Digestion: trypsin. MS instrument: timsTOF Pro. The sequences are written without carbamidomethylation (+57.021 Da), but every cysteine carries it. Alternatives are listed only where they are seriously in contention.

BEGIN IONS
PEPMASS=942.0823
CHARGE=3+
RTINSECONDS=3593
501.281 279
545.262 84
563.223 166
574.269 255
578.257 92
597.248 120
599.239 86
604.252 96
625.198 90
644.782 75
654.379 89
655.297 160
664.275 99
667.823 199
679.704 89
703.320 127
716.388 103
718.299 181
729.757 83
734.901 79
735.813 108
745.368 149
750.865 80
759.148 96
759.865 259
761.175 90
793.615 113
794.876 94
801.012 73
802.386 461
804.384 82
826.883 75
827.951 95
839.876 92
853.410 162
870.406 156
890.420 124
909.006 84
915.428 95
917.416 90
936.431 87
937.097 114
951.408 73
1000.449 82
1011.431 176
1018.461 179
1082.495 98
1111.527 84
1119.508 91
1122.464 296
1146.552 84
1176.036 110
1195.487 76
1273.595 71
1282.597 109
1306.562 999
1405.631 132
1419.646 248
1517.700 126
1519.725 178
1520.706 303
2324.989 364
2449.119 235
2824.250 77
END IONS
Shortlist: {"NMITGAAQM(+31.99)DGAILVCGATDGPM(+15.99)PQTR": 0.25, "NM(+31.99)ITGAAQMDGAILVCGATDGPM(+15.99)PQTR": 0.10}
The doubt is over which residue is modified.
Measured neutral mass: 2823.225 Da
Fragment matches for the first candidate: b13 at 1306.562, y7 at 802.386, b11 at 1122.464, y4 at 501.281, y14²⁺ at 759.865, b14 at 1419.646, y24-NH3 at 2449.119, y9 at 1018.461, y6 at 745.368, y13 at 1405.631, y13²⁺ at 703.320, y8 at 917.416, precursor-NH3³⁺ at 936.431, y10²⁺ at 545.262, y9-H2O at 1000.449, y14-H2O²⁺ at 750.865, y12-H2O²⁺ at 644.782